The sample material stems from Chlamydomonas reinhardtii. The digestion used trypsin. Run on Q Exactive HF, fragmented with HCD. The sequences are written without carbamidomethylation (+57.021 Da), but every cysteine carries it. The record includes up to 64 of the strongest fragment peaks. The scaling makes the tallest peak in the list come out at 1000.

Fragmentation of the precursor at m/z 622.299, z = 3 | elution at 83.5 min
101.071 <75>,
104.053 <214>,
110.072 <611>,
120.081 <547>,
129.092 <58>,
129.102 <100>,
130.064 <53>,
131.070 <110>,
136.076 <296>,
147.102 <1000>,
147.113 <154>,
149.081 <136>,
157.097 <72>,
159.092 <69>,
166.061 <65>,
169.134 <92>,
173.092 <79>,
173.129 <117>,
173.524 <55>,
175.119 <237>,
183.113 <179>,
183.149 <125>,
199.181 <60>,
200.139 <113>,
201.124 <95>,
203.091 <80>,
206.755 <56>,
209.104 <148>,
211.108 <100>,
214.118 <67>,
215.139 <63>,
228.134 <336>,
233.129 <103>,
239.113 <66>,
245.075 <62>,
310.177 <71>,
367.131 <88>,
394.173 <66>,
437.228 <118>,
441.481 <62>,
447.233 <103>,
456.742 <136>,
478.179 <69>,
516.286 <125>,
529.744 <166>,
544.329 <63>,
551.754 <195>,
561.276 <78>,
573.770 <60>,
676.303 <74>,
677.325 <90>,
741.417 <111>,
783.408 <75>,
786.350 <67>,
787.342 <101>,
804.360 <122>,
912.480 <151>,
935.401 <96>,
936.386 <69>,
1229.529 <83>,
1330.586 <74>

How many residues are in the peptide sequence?
15 residues in total.

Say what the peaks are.
m/z 110.072: imm H
m/z 120.081: imm F
m/z 228.134: b(2)
m/z 136.076: imm Y
m/z 104.053: imm M
m/z 147.113: y(1)
m/z 912.480: b(8)-H2O
m/z 209.104: internal-AH
m/z 456.742: b(8)-H2O²⁺
m/z 804.360: y(6)
m/z 200.139: a(2)
m/z 447.233: y(3)
m/z 787.342: y(6)-NH3
m/z 129.102: y(1)-H2O
m/z 211.108: b(2)-NH3
m/z 935.401: y(7)
m/z 1229.529: y(9)
m/z 561.276: y(4)
m/z 101.071: imm Q
m/z 783.408: b(7)
m/z 1330.586: y(10)
m/z 676.303: y(5)
m/z 310.177: y(2)
m/z 214.118: internal-NV
m/z 786.350: y(6)-H2O
m/z 239.113: internal-HT
m/z 394.173: y(6)-NH3²⁺

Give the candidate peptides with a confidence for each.
  LNVAHTFFMQDNHYK (prob. 0.99)

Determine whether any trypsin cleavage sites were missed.
It has none.